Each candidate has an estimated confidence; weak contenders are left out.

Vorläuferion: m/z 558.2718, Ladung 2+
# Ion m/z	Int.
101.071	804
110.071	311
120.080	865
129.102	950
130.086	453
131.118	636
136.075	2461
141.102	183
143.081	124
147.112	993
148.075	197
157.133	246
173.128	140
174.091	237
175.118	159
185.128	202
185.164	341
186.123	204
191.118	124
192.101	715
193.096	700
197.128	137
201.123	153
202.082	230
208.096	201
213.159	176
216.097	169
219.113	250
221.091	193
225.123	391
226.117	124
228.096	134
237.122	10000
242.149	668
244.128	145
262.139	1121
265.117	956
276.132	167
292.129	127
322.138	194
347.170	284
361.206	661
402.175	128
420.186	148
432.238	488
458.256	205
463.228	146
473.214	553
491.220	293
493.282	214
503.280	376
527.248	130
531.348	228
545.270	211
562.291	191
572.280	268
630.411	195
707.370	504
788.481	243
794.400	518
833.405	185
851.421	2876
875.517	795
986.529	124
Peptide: TYGSAFGAVDK, probability 99%
Mods: none; Calculated monoisotopic mass: 1114.5295 Da; Precursor mass error: -0.4 ppm; Bonds covered: 6 of 10; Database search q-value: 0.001; Protein: NAD(P)-binding protein (DASC09_023010, A0AAV5QJW5); Residues: 238-248; Peptide ends: one end was not made by the enzyme; Order taken from the database: T1-Y2, A5-A8
Annotation: imm(F) (120.080) | y1-18 (129.102) | y1-17 (130.086) | imm(Y) (136.075) | y1 (147.112) | AF-28 internal (191.118) | YG-28 internal (193.096) | GSA internal (216.097) | AF internal (219.113) | YG internal (221.091) | a2 (237.122) | y2-18 (244.128) | y2 (262.139) | b2 (265.117) | AFG internal (276.132) | b3 (322.138) | AFGA internal (347.170) | y3 (361.206) | y7 (707.370) | y8 (794.400) | y9-18 (833.405) | y9 (851.421)

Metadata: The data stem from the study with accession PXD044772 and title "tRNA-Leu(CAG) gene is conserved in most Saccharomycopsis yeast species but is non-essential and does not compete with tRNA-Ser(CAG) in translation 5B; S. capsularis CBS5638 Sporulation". Material from Saccharomycopsis capsularis was analysed. Cleavage enzyme: trypsin. Data were collected on Q Exactive. Where isotope peaks gave a fragment's charge, it was converted to its singly charged m/z.